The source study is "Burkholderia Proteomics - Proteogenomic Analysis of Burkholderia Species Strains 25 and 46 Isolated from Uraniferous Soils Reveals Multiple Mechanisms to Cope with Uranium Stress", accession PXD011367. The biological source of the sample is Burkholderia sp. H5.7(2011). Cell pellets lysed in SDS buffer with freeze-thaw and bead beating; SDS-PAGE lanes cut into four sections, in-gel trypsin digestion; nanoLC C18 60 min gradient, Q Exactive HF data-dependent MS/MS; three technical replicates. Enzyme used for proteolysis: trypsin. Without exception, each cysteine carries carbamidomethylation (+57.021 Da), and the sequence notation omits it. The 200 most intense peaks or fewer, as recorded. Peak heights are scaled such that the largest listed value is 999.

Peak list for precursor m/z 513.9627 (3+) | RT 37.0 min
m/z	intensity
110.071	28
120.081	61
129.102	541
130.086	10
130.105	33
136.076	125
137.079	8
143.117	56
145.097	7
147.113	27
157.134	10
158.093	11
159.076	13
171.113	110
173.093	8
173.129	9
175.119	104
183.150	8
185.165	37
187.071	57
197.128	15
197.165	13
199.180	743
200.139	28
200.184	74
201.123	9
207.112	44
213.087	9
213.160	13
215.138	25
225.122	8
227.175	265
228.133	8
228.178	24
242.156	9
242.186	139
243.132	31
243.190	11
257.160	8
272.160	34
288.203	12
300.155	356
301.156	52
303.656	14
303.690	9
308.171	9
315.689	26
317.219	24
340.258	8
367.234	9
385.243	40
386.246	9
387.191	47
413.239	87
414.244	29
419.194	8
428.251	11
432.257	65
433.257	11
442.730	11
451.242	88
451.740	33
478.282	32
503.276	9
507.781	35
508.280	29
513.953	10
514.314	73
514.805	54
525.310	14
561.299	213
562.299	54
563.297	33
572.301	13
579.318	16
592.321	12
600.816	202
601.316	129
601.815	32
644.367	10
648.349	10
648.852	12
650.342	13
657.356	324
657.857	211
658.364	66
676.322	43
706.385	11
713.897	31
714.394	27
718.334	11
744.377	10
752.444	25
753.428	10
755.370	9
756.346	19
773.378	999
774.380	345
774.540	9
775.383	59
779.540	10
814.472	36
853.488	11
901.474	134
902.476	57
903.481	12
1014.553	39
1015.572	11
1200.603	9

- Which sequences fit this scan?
  LILGELKPDEGTVR
Chance of being right: 99%

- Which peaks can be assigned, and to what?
  158.093 y1-NH3
159.076 int GT
173.129 int TV-CO
175.119 y1
187.071 int GE
199.180 a2
200.184 a2 isotope
201.123 int TV
213.087 int PD
215.138 int EL-CO
225.122 int EL-H2O
227.175 b2
228.178 b2 isotope
242.186 int LK
243.132 int EL
243.190 int LK isotope
257.160 y2-NH3
300.155 int LGE
301.156 int LGE isotope
340.258 b3
387.191 y7++
413.239 int ILGE
414.244 y4-H2O
428.251 int GELK
432.257 y4
433.257 y4 isotope
442.730 y8-NH3++
451.242 y8++
451.740 y8++ isotope
507.781 y9++
508.280 y9++ isotope
561.299 y5
562.299 y5 isotope
563.297 y5 2nd isotope
572.301 y10++
600.816 y11++
601.316 y11++ isotope
601.815 y11++ 2nd isotope
648.349 y12-H2O++
648.852 y12-NH3++
657.356 y12++
657.857 y12++ isotope
658.364 y12++ 2nd isotope
676.322 y6
713.897 y13++
714.394 y13++ isotope
755.370 y7-H2O
756.346 y7-NH3
773.378 y7
774.380 y7 isotope
775.383 y7 2nd isotope
901.474 y8
902.476 y8 isotope
903.481 y8 2nd isotope
1014.553 y9
Probable co-eluting peptide: IGHVAPLTGGIAHLGK, charge 3, m/z 514.31; its peaks: y1 147.113, b2 171.113, b3 308.171, y3 317.219, y5 525.310, y8 752.444, y9 853.488